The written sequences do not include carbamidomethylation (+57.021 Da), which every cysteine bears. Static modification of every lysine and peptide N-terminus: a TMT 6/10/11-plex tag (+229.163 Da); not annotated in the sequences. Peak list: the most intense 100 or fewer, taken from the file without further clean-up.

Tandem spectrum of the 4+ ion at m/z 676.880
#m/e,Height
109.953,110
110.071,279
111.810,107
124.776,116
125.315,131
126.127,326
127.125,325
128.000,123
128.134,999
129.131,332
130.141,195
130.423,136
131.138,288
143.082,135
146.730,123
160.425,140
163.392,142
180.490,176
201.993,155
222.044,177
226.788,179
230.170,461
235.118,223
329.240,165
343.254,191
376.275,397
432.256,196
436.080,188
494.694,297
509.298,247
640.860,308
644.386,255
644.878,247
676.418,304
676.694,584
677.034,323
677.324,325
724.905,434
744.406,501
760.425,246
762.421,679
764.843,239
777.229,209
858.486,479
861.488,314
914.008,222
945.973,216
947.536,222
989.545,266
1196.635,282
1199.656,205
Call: TVTSGSVQPVAPAPHVGQTVDAK [very likely]
Backbone bonds with an ion: 8 of 22; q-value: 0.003; Order not shown by the fragments: T1-S6, P9-V10, P12-A13, P14-V16, G17-A22
Annotation:
110.071  immonium H
126.127  tag reporter
127.125  tag reporter
128.134  tag reporter
129.131  tag reporter
130.141  tag reporter
131.138  tag reporter
230.170  cleaved tag
235.118  internal-PH
376.275  y1
640.860  y10^2+
644.386  y4-NH3
724.905  y12^2+
744.406  b6-H2O
760.425  y13^2+
762.421  b6
858.486  y15^2+
861.488  b7
914.008  y16-NH3^2+
947.536  y7
989.545  b8

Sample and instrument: Sample species: Felis catus. Sample details: material: kidney medulla. Protein digestion was performed with trypsin. Tandem mass spectra were obtained on Orbitrap Fusion Lumos.